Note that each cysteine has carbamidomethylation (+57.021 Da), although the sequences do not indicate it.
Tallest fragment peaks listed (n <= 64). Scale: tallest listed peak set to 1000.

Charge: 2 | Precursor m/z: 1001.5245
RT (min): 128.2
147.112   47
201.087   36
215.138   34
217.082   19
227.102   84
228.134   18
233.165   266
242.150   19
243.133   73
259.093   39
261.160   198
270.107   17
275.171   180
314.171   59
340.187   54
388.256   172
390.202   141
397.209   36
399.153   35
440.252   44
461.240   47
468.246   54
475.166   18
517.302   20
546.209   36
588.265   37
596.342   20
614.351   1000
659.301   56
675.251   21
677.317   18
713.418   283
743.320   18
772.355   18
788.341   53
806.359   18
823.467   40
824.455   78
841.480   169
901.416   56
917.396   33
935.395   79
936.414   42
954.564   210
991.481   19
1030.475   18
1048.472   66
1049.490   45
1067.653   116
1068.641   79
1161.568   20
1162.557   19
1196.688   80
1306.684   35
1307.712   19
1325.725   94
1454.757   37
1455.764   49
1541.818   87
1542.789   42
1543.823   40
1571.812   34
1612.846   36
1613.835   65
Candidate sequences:
  FLEASEEELLQVPEIGAK (0.99)
Elemental formula: C90H144N20O31 | Error: +1.9 ppm | Intensity explained: 86% | Backbone bonds with an ion: 15 of 17 | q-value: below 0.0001 | Source protein: DNA ligase (ligA, Q6MRL9) | Location: 558-575 | Species: Bdellovibrio bacteriovorus | Precursor neutral mass: 2001.034 Da
Peak annotations:
147.112   47 [y1+]
201.087   36 [internal EA]
215.138   34 [internal LE-CO]
217.082   19 [internal SE]
227.102   84 [internal PE]
228.134   18 [internal QV]
233.165   266 [a2+]
242.150   19 [internal LQ]
243.133   73 [internal LE]
259.093   39 [internal EE]
261.160   198 [b2+]
270.107   17 [none]
275.171   180 [y3+]
314.171   59 [internal LEA]
340.187   54 [internal PEI]
388.256   172 [y4+]
390.202   141 [b3+]
397.209   36 [internal PEIG]
399.153   35 [none]
440.252   44 [none]
461.240   47 [b4+]
468.246   54 [internal PEIGA]
475.166   18 [internal SEEE]
517.302   20 [y5+]
546.209   36 [none]
588.265   37 [none]
596.342   20 [y6-H2O+]
614.351   1000 [y6+]
659.301   56 [b6-H2O+]
675.251   21 [none]
677.317   18 [b6+]
713.418   283 [y7+]
743.320   18 [none]
772.355   18 [none]
788.341   53 [b7-H2O+]
806.359   18 [b7+]
823.467   40 [y8-H2O+]
824.455   78 [y8-NH3+]
841.480   169 [y8+]
901.416   56 [none]
917.396   33 [b8-H2O+]
935.395   79 [b8+]
936.414   42 [none]
954.564   210 [y9+]
991.481   19 [none]
1030.475   18 [b9-H2O+]
1048.472   66 [b9+]
1049.490   45 [none]
1067.653   116 [y10+]
1068.641   79 [none]
1161.568   20 [b10+]
1162.557   19 [none]
1196.688   80 [y11+]
1306.684   35 [none]
1307.712   19 [y12-H2O+]
1325.725   94 [y12+]
1454.757   37 [y13+]
1455.764   49 [y13+ 13C]
1541.818   87 [y14+]
1542.789   42 [none]
1543.823   40 [none]
1571.812   34 [none]
1612.846   36 [y15+]
1613.835   65 [none]

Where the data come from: Experimental condition: organism: Bdellovibrio bacteriovorus; material: cells; extract: whole cell extract; method: Q Exactive, HCD, 120 min gradient. The digesting enzyme was trypsin. The technique used to fragment the peptides was HCD.